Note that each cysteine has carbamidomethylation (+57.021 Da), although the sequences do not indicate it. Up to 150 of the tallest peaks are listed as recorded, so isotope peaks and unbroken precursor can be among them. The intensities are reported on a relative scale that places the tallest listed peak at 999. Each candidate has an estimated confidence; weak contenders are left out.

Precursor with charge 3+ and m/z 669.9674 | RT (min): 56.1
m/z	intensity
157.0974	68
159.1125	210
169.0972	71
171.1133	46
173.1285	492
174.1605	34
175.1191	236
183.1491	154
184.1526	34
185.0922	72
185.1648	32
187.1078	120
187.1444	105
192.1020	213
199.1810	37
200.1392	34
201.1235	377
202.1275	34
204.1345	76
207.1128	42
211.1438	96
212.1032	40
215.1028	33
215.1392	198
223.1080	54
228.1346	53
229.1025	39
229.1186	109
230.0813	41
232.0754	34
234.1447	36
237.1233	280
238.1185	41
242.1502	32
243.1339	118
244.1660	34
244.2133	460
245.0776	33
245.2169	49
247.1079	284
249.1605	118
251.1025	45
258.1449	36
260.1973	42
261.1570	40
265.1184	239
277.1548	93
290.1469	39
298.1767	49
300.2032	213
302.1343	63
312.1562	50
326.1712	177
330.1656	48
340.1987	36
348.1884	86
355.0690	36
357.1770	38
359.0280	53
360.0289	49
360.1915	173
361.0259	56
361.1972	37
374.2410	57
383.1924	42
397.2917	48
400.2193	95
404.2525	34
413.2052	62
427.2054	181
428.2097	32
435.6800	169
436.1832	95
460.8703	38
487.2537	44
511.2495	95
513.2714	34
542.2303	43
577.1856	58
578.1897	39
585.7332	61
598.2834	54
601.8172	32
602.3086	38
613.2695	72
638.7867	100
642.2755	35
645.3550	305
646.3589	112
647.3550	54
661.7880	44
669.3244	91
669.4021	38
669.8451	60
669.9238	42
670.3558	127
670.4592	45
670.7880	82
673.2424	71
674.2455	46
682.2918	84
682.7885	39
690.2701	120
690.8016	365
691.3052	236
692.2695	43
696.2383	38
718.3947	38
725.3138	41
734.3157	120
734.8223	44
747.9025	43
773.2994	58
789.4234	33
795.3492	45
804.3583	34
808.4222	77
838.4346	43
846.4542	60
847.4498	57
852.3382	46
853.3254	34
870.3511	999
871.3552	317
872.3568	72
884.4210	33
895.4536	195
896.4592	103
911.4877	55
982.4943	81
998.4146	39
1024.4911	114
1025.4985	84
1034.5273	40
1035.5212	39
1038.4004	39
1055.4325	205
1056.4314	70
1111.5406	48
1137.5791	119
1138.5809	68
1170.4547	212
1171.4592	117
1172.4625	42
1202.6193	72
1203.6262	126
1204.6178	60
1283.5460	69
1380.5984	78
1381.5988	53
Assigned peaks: 175.1191: y1 +R; 290.1469: y2 +D; 427.2054: y3 +H; 542.2303: y4 +D; 613.2695: y5 +A; 773.2994: y6 +C; 870.3511: y7 +P; 435.6800: y7(2+); 998.4146: y8 +Q; 1055.4325: y9 +G; 1170.4547: y10 +D; 585.7332: y10(2+); 1283.5460: y11 +L; 642.2755: y11(2+); 1380.5984: y12 +P; 690.8016: y12(2+); 734.3157: y13(2+) +S; 265.1184: b2 +YT; 838.4346: b7; 852.3382: y7-H2O; 853.3254: y7-NH3; 1038.4004: y9-NH3; 682.2918: y12-NH3(2+); 725.3138: y13-H2O(2+); 247.1079: b2-H2O; 360.1915: b3-H2O; 237.1233: a2; 298.1767: internal SPL; 326.1712: internal PLD; 383.1924: internal PLDG; 413.2052: internal SPLD; 511.2495: internal PLDGQ; 696.2383: internal PCADHD; 361.1972: b3-H2O iso1; 428.2097: y3 iso1; 436.1832: y7(2+) iso1; 682.7885: y12-NH3(2+) iso1; 691.3052: y12(2+) iso1; 734.8223: y13(2+) iso1; 871.3552: y7 iso1; 872.3568: y7 iso2; 1056.4314: y9 iso1; 1171.4592: y10 iso1; 1172.4625: y10 iso2; 1381.5988: y12 iso1
Best match: YTIYSPLDGQPCADHDR
P(correct): 99%
Modified residues: only the fixed ones; Formula: C86H126N24O30S; Calculated monoisotopic mass: 2006.8792 Da; Error: +0.6 ppm; Explained intensity: 41%; Measured neutral mass: 2006.880 Da; Order not shown by the fragments: Y1-T2, I3-Y4
Likely also present: SILESYPSISNK/2 at m/z 669.35, with 201.1235: b2; 261.1570: y2; 348.1884: y3; 645.3550: y6; 808.4222: y7; 895.4536: y8; 1024.4911: y9; 1137.5791: y10

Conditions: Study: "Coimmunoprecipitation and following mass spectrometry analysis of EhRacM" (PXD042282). Material from Entamoeba histolytica HM-1:IMSS was analysed. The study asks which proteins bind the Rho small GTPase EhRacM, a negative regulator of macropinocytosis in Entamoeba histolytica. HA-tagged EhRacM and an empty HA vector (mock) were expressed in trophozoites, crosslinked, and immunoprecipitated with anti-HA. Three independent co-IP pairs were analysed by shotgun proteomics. Experimental condition: strain: HM-1:IMSS; material: trophozoites; genotype: HA-EhRacM overexpression; treatment: DSP crosslinking; medium: BIS medium; extract: anti-HA co-immunoprecipitation eluate. Proteins were proteolysed with trypsin. Tandem mass spectra were obtained on Orbitrap Fusion Lumos.